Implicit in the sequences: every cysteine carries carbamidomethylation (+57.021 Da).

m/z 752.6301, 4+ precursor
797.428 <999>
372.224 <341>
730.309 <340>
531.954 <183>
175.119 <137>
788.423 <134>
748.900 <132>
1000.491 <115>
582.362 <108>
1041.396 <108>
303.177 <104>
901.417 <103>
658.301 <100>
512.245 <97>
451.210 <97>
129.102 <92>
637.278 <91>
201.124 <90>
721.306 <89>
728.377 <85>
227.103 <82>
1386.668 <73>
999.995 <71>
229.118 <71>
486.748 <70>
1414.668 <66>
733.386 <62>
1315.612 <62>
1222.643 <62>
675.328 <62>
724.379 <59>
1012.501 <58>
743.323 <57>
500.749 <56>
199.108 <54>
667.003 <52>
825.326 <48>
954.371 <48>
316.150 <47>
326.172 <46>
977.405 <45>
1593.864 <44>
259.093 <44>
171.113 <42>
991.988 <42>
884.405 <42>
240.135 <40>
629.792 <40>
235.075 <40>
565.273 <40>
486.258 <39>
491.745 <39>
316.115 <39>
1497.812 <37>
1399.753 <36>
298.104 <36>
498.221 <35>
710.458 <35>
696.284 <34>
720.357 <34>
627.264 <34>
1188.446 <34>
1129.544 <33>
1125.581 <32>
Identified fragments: y1-H2O = 129.10; int TP-CO = 171.11; int TP = 199.11; y2-NH3 = 201.12; int PE = 227.10; int EV = 229.12; int EE = 259.09; int EEG-H2O = 298.10; int EEG = 316.12; int PEV = 326.17; y4 = 372.22; b7 2+ = 451.21; b8-H2O 2+ = 491.75; int PPTSD = 498.22; b8 2+ = 500.75; y15 3+ = 531.95; b9 2+ = 565.27; y6 = 582.36; int PPTSDE = 627.26; b10 2+ = 629.79; b11 2+ = 658.30; b5 = 675.33; y7 = 710.46; y14 2+ = 748.90; y15-H2O 2+ = 788.42; y15 2+ = 797.43; b7-NH3 = 884.41; b7 = 901.42; b8 = 1000.49; b9 = 1129.54; b11 = 1315.61; b25-H2O 2+ = 1386.67; y13 = 1399.75; b12 = 1414.67; y15 = 1593.86
Call: RKECTPEVEEGVPPTSDEEKKPIPGAK (prob. 0.90)
Chemical formula: C128H211N35O46S
Calculated monoisotopic mass: 3006.4968 Da
Taxon: Homo sapiens

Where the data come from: The sample material stems from Homo sapiens. Sample conditions: clinical group: histologically normal; time: fetal; material: heart; extract: basic reversed-phase peptide fractionation; method: basic reversed-phase fractionation, LTQ Orbitrap Elite; fraction: 01. Proteins were subjected to digestion with trypsin. MS2 fragmentation method: HCD.